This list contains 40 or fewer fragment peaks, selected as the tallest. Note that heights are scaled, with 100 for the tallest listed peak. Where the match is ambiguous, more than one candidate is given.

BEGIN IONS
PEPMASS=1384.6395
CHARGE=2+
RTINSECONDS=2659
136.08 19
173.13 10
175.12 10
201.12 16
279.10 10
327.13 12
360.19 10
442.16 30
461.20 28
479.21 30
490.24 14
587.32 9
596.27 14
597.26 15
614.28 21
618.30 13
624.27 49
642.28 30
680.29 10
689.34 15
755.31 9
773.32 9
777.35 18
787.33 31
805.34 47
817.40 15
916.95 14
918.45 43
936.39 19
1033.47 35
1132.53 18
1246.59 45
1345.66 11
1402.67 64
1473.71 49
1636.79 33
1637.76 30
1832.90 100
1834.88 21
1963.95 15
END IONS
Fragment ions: 136.08 imm. Y | 173.13 a_2 | 175.12 y_1 | 201.12 b_2 | 279.10 internal-YD | 327.13 internal-YY | 360.19 internal-PVY | 442.16 internal-YDY | 461.20 b_4-H2O | 479.21 b_4 | 490.24 y_3 | 587.32 internal-PVYAGV | 614.28 a_5 | 618.30 y_4 | 624.27 b_5-H2O | 642.28 b_5 | 689.34 y_5 | 777.35 a_6 | 787.33 b_6-H2O | 805.34 b_6 | 817.40 y_7 | 916.95 y_17 2+ | 918.45 y_8 | 936.39 b_7 | 1033.47 y_9 | 1132.53 y_10 | 1246.59 y_11 | 1345.66 y_12 | 1402.67 y_13 | 1473.71 y_14 | 1636.79 y_15 | 1832.90 y_17 | 1963.95 y_18
First choice: SLYDYYMPVYAGVNVDTGAAQWER
Conf.: 0.99
Modified residues: none | Calculated mass: 2767.2588 Da | Cleavages seen: 18 of 23 | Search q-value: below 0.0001 | Protein match: TonB-dependent receptor plug (Celly_0667, F0RBA0) | Protein positions: 848-871 | Organism: Cellulophaga lytica

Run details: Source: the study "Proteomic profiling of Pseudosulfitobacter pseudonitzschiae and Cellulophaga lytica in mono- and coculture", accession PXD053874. Species listed for the study: Cellulophaga lytica and Pseudosulfitobacter pseudonitzschiae. Experimental condition: material: cells from agar colonies; medium: RMAR agar (1.2% agar). Peptides were generated by digestion with trypsin. Measured on Orbitrap Exploris 480 (HCD).